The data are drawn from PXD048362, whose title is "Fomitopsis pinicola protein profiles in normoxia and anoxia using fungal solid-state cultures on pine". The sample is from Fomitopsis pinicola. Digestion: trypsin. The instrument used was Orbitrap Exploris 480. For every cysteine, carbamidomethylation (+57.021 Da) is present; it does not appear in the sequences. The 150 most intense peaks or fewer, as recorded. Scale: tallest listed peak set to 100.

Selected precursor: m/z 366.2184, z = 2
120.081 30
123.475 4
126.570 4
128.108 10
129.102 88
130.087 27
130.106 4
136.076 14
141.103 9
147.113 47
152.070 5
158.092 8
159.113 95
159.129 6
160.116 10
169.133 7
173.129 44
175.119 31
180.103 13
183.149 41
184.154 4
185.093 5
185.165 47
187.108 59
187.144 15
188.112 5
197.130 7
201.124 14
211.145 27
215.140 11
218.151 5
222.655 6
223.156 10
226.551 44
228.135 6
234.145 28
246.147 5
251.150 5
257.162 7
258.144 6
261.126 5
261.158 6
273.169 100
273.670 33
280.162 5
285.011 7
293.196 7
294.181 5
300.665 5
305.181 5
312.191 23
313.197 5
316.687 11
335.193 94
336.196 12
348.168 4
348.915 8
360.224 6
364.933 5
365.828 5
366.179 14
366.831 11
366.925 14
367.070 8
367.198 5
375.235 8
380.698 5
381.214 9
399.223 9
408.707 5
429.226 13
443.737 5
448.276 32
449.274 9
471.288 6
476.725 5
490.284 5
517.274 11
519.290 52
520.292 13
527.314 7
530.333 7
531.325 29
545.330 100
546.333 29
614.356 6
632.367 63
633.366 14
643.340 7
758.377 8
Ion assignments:
* 147.113 = y1 +K
* 234.145 = y2 +S
* 335.193 = y3 +T
* 448.276 = y4 +I
* 545.330 = y5 +P
* 273.169 = y5^2
* 632.367 = y6 +S
* 316.687 = y6^2
* 187.108 = b2 +VS
* 129.102 = y1-18
* 130.087 = y1-17
* 527.314 = y5-18
* 614.356 = y6-18
* 159.113 = a2
* 183.149 = int PI-28
* 185.093 = int SP
* 187.144 = int IT-28
* 197.130 = int IT-18
* 211.145 = int PI
* 215.140 = int IT
* 294.181 = int PIT-18
* 312.191 = int PIT
* 399.223 = int SPIT
* 130.106 = y1-18 isotope
* 160.116 = a2 isotope
* 184.154 = int PI-28 isotope
* 188.112 = b2 isotope
* 273.670 = y5^2 isotope
* 313.197 = int PIT isotope
* 336.196 = y3 isotope
* 546.333 = y5 isotope
* 633.366 = y6 isotope
ID: VSPITSK (confidence 0.99)
Elemental formula: C32H58N8O11
Monoisotopic mass: 730.4225 Da
Backbone bonds with an ion: 6 of 6
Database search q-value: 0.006
Residues whose order the peaks leave open: none